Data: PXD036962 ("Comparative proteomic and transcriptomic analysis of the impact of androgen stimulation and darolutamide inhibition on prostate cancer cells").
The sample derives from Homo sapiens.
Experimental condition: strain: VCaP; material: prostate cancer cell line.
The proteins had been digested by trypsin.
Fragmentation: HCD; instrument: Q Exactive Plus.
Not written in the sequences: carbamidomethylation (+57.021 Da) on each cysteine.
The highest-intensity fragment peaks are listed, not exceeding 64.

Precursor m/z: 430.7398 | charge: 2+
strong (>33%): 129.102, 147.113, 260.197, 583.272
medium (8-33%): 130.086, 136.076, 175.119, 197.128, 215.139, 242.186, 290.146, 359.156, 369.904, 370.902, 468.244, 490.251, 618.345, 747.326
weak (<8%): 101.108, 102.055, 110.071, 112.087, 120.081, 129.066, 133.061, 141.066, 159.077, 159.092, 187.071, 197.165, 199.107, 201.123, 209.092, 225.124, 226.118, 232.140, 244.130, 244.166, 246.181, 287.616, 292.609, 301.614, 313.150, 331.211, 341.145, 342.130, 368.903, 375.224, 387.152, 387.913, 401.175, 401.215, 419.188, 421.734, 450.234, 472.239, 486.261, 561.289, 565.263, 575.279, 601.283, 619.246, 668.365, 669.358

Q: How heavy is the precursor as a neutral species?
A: (m/z − 1.00728) × 2 = 859.465 Da.

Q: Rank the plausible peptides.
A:
#1 ELKDDLK (prob. 0.99)

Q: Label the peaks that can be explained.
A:
* 101.108 = imm K
* 102.055 = a1
* 129.102 = y1-H2O
* 130.086 = y1-NH3
* 147.113 = y1
* 215.139 = a2
* 225.124 = b2-H2O
* 242.186 = y2-H2O
* 244.130 = internal KD
* 260.197 = y2
* 359.156 = internal KDD
* 375.224 = y3
* 421.734 = precursor-H2O++
* 468.244 = b4-H2O
* 472.239 = y4-H2O
* 486.261 = b4
* 490.251 = y4
* 583.272 = b5-H2O
* 601.283 = b5
* 618.345 = y5

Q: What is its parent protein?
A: Annexin A3 (ANXA3, P12429), residues 67 to 73.